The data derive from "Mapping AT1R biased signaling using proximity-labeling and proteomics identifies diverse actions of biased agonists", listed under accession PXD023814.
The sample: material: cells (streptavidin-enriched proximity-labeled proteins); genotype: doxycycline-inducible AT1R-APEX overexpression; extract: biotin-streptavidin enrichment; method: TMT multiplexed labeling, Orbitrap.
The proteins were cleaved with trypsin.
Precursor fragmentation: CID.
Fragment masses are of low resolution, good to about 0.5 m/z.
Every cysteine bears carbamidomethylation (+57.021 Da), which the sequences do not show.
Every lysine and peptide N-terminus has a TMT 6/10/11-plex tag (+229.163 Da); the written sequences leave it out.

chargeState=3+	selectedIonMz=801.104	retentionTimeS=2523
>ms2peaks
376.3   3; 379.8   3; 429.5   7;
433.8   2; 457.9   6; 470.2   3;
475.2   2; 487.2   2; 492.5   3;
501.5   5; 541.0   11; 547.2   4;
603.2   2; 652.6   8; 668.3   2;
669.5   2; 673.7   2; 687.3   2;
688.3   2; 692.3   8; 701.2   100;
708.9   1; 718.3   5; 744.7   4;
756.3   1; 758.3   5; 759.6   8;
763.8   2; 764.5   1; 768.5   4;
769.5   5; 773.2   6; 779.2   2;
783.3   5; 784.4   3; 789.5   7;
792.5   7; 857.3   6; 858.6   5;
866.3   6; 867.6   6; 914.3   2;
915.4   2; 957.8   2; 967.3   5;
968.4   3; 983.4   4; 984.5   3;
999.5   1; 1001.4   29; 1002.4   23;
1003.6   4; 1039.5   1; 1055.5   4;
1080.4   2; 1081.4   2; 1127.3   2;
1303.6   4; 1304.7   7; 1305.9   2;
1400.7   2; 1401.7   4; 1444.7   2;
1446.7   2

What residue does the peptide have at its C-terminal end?
That is arginine (R).

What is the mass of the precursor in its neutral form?
2400.290 Da; that is (m/z − 1.00728) times 3.

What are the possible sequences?
GSLAEAVGSPPPAATPTPTPPTR
Estimated probability: 99%

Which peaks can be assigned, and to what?
y14++ 701.2, b9+ 1001.4, b15-H2O++ 759.6, b7+ 857.3, y8+ 866.3, b6+ 758.3, y9+ 967.3, b9-H2O+ 983.4, y13+ 1303.6, b15++ 768.5, y4+ 470.2, y9+ isotope 968.4, b9-H2O+ isotope 984.5, b5+ 687.3, y6+ 668.3, b8+ 914.3, b8+ isotope 915.4, b3+ 487.2

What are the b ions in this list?
b3, b5, b6, b7, b8, b9 and b15.

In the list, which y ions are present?
y4, y6, y8, y9, y13 and y14.